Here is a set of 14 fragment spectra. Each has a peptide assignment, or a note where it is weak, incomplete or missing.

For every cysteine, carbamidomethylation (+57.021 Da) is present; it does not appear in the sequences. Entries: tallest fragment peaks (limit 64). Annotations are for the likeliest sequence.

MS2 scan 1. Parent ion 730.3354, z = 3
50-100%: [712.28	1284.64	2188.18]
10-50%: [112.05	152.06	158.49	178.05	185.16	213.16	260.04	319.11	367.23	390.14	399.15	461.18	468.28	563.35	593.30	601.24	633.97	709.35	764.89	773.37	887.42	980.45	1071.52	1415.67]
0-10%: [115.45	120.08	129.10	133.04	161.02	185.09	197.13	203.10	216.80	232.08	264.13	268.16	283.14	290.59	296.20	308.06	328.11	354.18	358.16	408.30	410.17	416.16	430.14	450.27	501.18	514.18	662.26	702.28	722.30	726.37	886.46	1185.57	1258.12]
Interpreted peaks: 773.37 is y6; 886.46 is y7; 1071.52 is y9; 1185.57 is y10; 593.30 is y10 2+; 1284.64 is y11; 1415.67 is y12; 764.89 is y13 2+; 328.11 is b3-H2O; 399.15 is b4-H2O; 514.18 is b5-H2O; 203.10 is a2; 358.16 is int. DEI; 120.08 is F immonium
Putative peptide: ETDADEIMVNGQIFDHQAR (strong)
Modified residues: none; Elemental formula: C91H141N27O34S; Monoisotopic mass: 2187.9855 Da; Observed mass: 2187.984 Da

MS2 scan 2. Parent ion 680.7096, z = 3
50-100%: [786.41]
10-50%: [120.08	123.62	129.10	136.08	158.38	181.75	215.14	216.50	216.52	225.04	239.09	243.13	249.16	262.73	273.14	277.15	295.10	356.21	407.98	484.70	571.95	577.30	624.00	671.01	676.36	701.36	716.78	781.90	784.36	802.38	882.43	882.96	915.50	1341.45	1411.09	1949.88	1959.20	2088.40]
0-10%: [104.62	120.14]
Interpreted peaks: 915.50 is y8; 701.36 is y12 2+; 786.41 is y14 2+; 243.13 is b2; 356.21 is b3; 215.14 is a2
Putative peptide: EILIGIEDNKPQAISMLR (strong)
Modified residues: none; Elemental formula: C89H154N24O28S; Monoisotopic mass: 2039.1085 Da; Observed mass: 2039.107 Da

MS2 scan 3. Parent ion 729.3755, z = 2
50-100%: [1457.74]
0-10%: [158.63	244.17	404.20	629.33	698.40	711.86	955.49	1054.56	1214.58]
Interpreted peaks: 244.17 is y2; 404.20 is y3; 629.33 is y10 2+; 955.49 is b8; 1054.56 is b9; 1214.58 is b10; 1457.74 is precursor
Putative peptide: AELERNLEVCPK (strong)
Modified residues: only the fixed ones; Elemental formula: C61H104N18O21S; Monoisotopic mass: 1456.7344 Da; Observed mass: 1456.736 Da

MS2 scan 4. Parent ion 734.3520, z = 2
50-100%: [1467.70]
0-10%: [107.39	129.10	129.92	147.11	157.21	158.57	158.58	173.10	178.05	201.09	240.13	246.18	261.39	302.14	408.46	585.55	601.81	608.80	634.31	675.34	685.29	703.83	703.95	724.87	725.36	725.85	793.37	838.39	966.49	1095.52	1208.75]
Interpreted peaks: 147.11 is y1; 246.18 is y2; 675.34 is y6; 838.39 is y7; 966.49 is y8; 1095.52 is y9; 634.31 is y11 2+; 201.09 is b2; 302.14 is b3; 793.37 is b7; 129.10 is y1-H2O; 173.10 is a2; 725.85 is precursor-NH3 2+; 1467.70 is precursor
Putative peptide: AETAEKYGDEQVK (very strong)
Modified residues: none; Elemental formula: C62H98N16O25; Monoisotopic mass: 1466.6889 Da; Observed mass: 1466.689 Da

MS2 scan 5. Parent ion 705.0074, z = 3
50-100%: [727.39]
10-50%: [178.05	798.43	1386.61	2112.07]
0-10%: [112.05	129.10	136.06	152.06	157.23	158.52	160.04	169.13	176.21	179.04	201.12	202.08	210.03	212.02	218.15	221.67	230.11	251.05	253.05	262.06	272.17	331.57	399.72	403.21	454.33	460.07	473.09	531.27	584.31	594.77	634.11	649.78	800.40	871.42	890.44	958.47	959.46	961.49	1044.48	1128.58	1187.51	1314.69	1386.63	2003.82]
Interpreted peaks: 272.17 is y2; 403.21 is y3; 531.27 is y4; 727.39 is y6; 798.43 is y7; 399.72 is y7 2+; 584.31 is b5; 800.40 is b7; 871.42 is b8; 958.47 is b9; 1187.51 is b11; 1386.63 is b13; 649.78 is b12-NH3 2+; 202.08 is int. SN
Putative peptide: NRLAESEASNDQAPVQMPR (very strong)
Modified residues: none; Elemental formula: C85H141N29O32S; Monoisotopic mass: 2112.0018 Da; Observed mass: 2112.000 Da

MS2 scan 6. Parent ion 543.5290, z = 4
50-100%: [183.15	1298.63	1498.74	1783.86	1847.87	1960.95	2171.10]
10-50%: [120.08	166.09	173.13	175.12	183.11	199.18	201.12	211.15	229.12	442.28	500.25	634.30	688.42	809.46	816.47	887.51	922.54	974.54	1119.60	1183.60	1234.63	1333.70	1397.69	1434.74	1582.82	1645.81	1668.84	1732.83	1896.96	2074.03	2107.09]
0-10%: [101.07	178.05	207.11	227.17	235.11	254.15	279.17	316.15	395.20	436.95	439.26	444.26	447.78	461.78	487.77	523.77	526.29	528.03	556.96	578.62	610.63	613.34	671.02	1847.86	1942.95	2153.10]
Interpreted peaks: 175.12 is y1; 442.28 is y4; 395.20 is y7 2+; 523.77 is y9 2+; 1183.60 is y10; 1298.63 is y11; 1397.69 is y12; 1498.74 is y13; 500.25 is y13 3+; 1645.81 is y14; 1732.83 is y15; 1847.87 is y16; 1960.95 is y17; 2074.03 is y18; 211.15 is b2; 439.26 is b4; 526.29 is b5; 1119.60 is y10-CH4SO; 1234.63 is y11-CH4SO; 1333.70 is y12-CH4SO; 1434.74 is y13-CH4SO; 1668.84 is y15-CH4SO; 1783.86 is y16-CH4SO; 1896.96 is y17-CH4SO; 1942.95 is y17-H2O; 183.15 is a2; 173.13 is int. TV-CO; 183.11 is int. TV-H2O; 199.18 is int. LL-CO; 201.12 is int. TV; 207.11 is int. SF-CO; 227.17 is int. LL; 229.12 is int. LD; 235.11 is int. SF; 316.15 is int. LDS; 120.08 is F immonium
Putative peptide: PLLDSFTVDHTRM(+15.99)EAPAVR (very strong)
Modified residues: oxidation on M13; Elemental formula: C94H151N27O30S; Monoisotopic mass: 2170.0841 Da; Observed mass: 2170.087 Da

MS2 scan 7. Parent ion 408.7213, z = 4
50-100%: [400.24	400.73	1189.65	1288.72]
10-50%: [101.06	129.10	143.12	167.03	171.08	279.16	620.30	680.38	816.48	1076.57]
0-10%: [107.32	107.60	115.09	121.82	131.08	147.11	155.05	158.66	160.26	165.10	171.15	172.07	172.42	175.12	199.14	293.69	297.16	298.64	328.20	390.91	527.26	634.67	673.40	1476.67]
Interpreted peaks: 175.12 is y1; 1076.57 is y9; 1189.65 is y10; 1288.72 is y11; 680.38 is y12 2+; 131.08 is a2
Putative peptide: TGNAVILRGGKETCR (strong)
Modified residues: only the fixed ones; Elemental formula: C66H118N24O22S; Monoisotopic mass: 1630.8573 Da; Observed mass: 1630.856 Da

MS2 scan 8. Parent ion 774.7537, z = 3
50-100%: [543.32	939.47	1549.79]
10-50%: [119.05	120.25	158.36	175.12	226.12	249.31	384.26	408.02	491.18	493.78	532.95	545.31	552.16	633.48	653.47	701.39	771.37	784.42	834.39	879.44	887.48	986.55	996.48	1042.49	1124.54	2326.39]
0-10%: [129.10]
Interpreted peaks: 175.12 is y1; 771.37 is y7; 939.47 is y9; 996.48 is y10; 1124.54 is y12; 887.48 is b8; 986.55 is b9; 493.78 is b9 2+; 543.32 is b10 2+; 226.12 is int. AGP
Putative peptide: STEIKTQVVVLGAGPAGYSAAFR (strong)
Modified residues: none; Elemental formula: C104H168N28O32; Monoisotopic mass: 2321.2379 Da; Observed mass: 2321.239 Da

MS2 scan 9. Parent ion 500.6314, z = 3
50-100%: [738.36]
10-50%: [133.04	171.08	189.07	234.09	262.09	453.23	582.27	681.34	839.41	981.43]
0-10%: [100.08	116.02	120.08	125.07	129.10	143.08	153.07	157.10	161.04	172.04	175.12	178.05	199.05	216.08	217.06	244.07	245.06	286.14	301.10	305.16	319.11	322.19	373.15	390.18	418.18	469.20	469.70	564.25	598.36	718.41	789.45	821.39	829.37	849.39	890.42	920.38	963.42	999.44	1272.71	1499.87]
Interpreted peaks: 718.41 is y7; 789.45 is y8; 1272.71 is y12; 598.36 is b5; 129.10 is y1-H2O; 1499.87 is precursor
Putative peptide: VKLEQIAADIKSGK (strong)
Modified residues: none; Elemental formula: C66H118N18O21; Monoisotopic mass: 1498.8719 Da; Observed mass: 1498.872 Da

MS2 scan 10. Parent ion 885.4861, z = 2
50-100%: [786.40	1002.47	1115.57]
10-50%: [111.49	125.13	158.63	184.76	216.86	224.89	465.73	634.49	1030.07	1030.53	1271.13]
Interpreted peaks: 786.40 is y8; 1002.47 is y10; 1115.57 is y11
Putative peptide: LVTLEVLSEPGASAIDR (weak)
Observed mass: 1768.958 Da

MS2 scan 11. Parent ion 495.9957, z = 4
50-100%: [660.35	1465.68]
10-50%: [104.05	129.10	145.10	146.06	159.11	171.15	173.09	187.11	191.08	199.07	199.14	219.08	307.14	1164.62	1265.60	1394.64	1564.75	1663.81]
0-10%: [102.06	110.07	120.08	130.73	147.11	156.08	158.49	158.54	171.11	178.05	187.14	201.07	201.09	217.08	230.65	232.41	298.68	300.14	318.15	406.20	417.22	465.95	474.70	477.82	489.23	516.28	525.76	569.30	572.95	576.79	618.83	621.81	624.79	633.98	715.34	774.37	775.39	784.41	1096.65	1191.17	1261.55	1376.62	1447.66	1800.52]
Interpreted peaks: 147.11 is y1; 307.14 is y2; 784.41 is y6; 525.76 is y8 2+; 1265.60 is y10; 1394.64 is y11; 1465.68 is y12; 489.23 is y12 3+; 1564.75 is y13; 1663.81 is y14; 219.08 is b2; 318.15 is b3; 417.22 is b4; 516.28 is b5; 129.10 is y1-H2O; 624.79 is y10-NH3 2+; 1376.62 is y11-H2O; 1447.66 is y12-H2O; 774.37 is y13-NH3 2+; 201.07 is b2-H2O; 300.14 is b3-H2O; 569.30 is b6-H2O; 191.08 is a2; 159.11 is int. SV-CO; 171.11 is int. VA; 171.15 is int. VV-CO; 173.09 is int. AE-CO; 187.11 is int. SV; 199.14 is int. VV; 201.09 is int. AE; 102.06 is E immonium; 104.05 is M immonium; 110.07 is H immonium
Putative peptide: MSVVVAENTEHHQLVCK (very strong)
Modified residues: only the fixed ones; Elemental formula: C83H137N25O27S2; Monoisotopic mass: 1979.9557 Da; Observed mass: 1979.954 Da

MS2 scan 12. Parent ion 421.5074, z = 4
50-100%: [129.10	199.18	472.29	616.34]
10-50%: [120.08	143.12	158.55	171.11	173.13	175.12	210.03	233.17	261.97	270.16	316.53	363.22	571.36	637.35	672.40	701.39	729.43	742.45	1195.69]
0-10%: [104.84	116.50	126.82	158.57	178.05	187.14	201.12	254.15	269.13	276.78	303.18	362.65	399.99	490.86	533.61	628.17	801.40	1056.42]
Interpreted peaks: 175.12 is y1; 303.18 is y2; 742.45 is y6; 1195.69 is y11; 363.22 is y6-NH3 2+; 120.08 is F immonium
Putative peptide: VFIKPGNGKIVINQR (strong)
Modified residues: none; Elemental formula: C77H131N23O19; Monoisotopic mass: 1681.9992 Da; Observed mass: 1682.000 Da

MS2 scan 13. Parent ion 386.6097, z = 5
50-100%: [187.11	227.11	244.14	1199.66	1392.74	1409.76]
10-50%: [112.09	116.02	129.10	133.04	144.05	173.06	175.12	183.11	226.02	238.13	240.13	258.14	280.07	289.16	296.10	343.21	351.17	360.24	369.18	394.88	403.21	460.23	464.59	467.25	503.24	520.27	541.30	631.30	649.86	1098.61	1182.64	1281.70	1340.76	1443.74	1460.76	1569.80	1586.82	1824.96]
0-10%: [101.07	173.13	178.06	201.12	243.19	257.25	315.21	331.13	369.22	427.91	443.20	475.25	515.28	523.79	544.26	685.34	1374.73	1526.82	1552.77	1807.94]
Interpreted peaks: 175.12 is y1; 289.16 is y2; 403.21 is y3; 460.23 is y4; 1098.61 is y10; 1199.66 is y11; 649.86 is y12 2+; 1586.82 is y14; 244.14 is b2; 343.21 is b3; 503.24 is b4; 631.30 is b5; 1526.82 is b14; 443.20 is y4-NH3; 544.26 is y5-NH3; 541.30 is y10-NH3 2+; 1182.64 is y11-NH3; 1281.70 is y12-NH3; 1409.76 is y13-NH3; 1569.80 is y14-NH3; 1824.96 is y16-NH3; 227.11 is b2-NH3; 315.21 is a3; 173.13 is int. VT-CO; 183.11 is int. VT-H2O; 201.12 is int. VT; 240.13 is int. VTG-H2O; 258.14 is int. VTG; 101.07 is Q immonium; 112.09 is R-NH3 immonium; 133.04 is C(cam) immonium
Putative peptide: SRVCQVTGKRPVTGNNR (very strong)
Modified residues: only the fixed ones; Elemental formula: C77H137N31O25S; Monoisotopic mass: 1928.0123 Da; Observed mass: 1928.012 Da

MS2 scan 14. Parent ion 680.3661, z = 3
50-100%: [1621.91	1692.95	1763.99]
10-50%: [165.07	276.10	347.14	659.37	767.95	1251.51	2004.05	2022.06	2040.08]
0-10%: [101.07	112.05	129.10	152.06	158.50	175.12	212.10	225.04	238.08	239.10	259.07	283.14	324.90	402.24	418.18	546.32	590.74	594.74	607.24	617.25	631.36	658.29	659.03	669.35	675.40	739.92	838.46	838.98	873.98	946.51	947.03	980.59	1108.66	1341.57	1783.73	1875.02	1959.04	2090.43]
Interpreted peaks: 175.12 is y1; 402.24 is y3; 980.59 is y8; 1108.66 is y9; 675.40 is y11 2+; 767.95 is y13 2+; 1621.91 is y14; 1692.95 is y15; 1763.99 is y16; 946.51 is y17 2+; 276.10 is b2; 347.14 is b3; 418.18 is b4; 546.32 is y9-NH3 2+; 838.46 is y15-NH3 2+; 873.98 is y16-NH3 2+; 1875.02 is y17-NH3; 212.10 is b2-CH4SO; 259.07 is b2-NH3; 283.14 is b3-CH4SO; 659.03 is precursor-CH4SO 3+; 101.07 is Q immonium; 659.37 is precursor-CH4SO 3+ iso1
Putative peptide: M(+15.99)QAASGQLQQSHLLKQVR (very strong)
Modified residues: oxidation on M1; Elemental formula: C85H147N29O27S; Monoisotopic mass: 2038.0742 Da; Observed mass: 2038.076 Da

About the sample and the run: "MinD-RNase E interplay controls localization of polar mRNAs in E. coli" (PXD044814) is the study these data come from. The sample originates from Escherichia coli. Minicells purified and lysed; anti-GFP pull-down of MS2-GFP-bound mRNA-protein complexes; on-bead trypsin digestion, C18 stage tips; nano-UPLC (Easy-nLC1000) 240-min gradient on Q Exactive Plus, HCD; MaxQuant/Perseus analysis. Proteins were digested with trypsin. Data acquired on Q Exactive Plus. Peaks come from MaxQuant's processed lists, in which most multiply charged fragments are given as 1+.